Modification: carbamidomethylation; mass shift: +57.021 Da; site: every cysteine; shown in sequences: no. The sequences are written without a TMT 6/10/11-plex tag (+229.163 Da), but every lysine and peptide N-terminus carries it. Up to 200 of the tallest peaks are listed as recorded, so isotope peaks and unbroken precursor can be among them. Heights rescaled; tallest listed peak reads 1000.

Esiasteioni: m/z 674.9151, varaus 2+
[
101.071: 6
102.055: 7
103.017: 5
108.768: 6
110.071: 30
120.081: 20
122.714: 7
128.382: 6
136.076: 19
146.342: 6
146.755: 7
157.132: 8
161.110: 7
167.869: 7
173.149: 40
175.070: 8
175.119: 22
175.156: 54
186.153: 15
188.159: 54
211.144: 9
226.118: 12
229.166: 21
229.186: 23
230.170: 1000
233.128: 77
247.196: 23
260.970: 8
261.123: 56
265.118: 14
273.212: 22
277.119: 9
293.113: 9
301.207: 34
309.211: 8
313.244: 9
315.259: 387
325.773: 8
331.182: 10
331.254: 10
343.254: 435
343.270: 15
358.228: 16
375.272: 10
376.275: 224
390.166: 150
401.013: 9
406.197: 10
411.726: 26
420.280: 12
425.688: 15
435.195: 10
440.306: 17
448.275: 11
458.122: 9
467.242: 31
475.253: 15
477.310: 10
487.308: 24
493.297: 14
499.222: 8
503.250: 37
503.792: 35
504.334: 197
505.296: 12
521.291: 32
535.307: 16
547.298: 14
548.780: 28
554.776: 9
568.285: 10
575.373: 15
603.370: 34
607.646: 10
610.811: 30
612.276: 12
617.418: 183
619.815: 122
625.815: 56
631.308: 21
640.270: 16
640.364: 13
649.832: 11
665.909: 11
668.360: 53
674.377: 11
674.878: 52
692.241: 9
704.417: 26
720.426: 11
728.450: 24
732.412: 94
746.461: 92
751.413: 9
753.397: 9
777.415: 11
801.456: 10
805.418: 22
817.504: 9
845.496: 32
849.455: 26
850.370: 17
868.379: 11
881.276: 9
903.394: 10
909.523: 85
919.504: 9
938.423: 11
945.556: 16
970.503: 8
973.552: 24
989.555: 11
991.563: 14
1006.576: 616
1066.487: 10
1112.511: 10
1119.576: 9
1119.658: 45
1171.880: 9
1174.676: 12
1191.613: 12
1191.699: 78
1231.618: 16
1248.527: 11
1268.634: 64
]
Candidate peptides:
- LPYELQK [99%]
Mods: only the fixed ones | Chemical formula: C58[13C]8H107N11[15N]2O16 | Calculated monoisotopic mass: 1347.8168 Da | From protein: Heat shock 70 kDa protein 4L (Hspa4l, P48722) | Observed mass: 1347.816 Da | Order taken from the database: none
Peak assignments: Imm-Q at 101.071, Imm-E at 102.055, Imm-Y at 136.076, tag ion at 230.170, internal PY-CO at 233.128, internal PY at 261.123, internal YE-CO at 265.118, internal YE at 293.113, a1 at 315.259, b1 at 343.254, y1 at 376.275, internal PYE at 390.166, internal YEL at 406.197, b2 at 440.306, y2-NH3 at 487.308, internal PYEL at 503.250, y6++ at 503.792, y2 at 504.334, a3 at 575.373, b3 at 603.370, y3 at 617.418, internal PYELQ at 631.308, p-H2O++ at 665.909, a4 at 704.417, y4-H2O at 728.450, b4 at 732.412, y4 at 746.461, a5 at 817.504, b5 at 845.496, y5 at 909.523, a6 at 945.556, b6 at 973.552, y6-NH3 at 989.555, y6 at 1006.576

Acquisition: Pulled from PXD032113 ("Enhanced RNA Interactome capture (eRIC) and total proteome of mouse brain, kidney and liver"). Sample species: Mus musculus. The protease used was trypsin. Instrument of acquisition: Orbitrap Fusion Lumos.